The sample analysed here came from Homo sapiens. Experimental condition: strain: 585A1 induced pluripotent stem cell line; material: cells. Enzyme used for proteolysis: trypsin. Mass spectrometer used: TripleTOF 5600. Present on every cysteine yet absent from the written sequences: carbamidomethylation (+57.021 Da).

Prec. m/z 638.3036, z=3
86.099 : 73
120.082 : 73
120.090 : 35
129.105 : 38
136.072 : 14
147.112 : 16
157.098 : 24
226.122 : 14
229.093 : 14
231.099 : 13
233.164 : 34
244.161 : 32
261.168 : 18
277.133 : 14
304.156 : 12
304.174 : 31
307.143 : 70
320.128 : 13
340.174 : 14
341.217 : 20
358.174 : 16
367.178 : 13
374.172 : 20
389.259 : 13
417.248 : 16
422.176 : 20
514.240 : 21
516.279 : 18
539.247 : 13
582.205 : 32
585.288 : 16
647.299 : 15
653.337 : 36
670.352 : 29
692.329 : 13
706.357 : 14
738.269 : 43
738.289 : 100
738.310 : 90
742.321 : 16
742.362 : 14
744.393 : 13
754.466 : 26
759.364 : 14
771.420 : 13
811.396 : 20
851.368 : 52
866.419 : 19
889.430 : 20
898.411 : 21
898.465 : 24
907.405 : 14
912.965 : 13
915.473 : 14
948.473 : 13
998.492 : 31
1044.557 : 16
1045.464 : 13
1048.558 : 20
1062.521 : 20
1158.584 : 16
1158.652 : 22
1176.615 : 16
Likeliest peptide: GVFINTGPEFLVGCDCK (0.99)
PTMs: only the fixed ones | Monoisotopic mass: 1911.8859 Da | Intensity explained: 35% | Bond coverage: 9 of 16 | Taxon: Homo sapiens | Measured neutral mass: 1911.889 Da
Identified fragments: imm L/I at 86.099; imm F at 120.082; y1 at 147.112; b2 at 157.098; y2 at 307.143; int(PEF) at 374.172; b4 at 417.248; y3 at 422.176; y4 at 582.205; y6 at 738.289; y7 at 851.368; b9 at 915.473; b10 at 1062.521; b11-NH3 at 1158.584